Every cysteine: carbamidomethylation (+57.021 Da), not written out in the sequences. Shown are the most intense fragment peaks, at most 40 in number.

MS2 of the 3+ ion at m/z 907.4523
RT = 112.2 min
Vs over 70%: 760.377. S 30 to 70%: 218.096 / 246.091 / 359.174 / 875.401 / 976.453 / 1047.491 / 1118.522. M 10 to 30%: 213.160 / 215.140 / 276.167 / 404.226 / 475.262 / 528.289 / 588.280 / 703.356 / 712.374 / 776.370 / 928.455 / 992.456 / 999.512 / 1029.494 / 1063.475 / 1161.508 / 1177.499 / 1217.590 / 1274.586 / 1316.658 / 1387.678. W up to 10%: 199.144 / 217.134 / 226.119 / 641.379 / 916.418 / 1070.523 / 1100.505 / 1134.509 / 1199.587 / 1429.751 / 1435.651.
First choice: NMITGAAQMDGAILVVAATDGPM[Oxidation]AQTR at M+1 [0.90]
Modified residues: oxidation on M23 | Chemical formula: C112H191N33O39S3 | Monoisotopic mass: 2718.3139 Da | Residues the ladder does not order: N1-M2, T4-A6, A7-A12, T19-D20, G21-M23, T26-R27
Interpreted peaks: 276.167 -> y2; 404.226 -> y3; 475.262 -> y4; 776.370 -> y7; 992.456 -> y9; 1063.475 -> y10; 1134.509 -> y11; 246.091 -> b2; 359.174 -> b3; 588.280 -> b6; 1161.508 -> b12; 1274.586 -> b13; 1387.678 -> b14; 712.374 -> y7-CH4SO; 1070.523 -> y11-CH4SO; 218.096 -> a2

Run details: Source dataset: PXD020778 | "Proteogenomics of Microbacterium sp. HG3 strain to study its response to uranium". The material is from Microbacterium sp. Recorded for this sample: strain: HG3. The digest was prepared with trypsin. Note that the instrument was Q Exactive HF.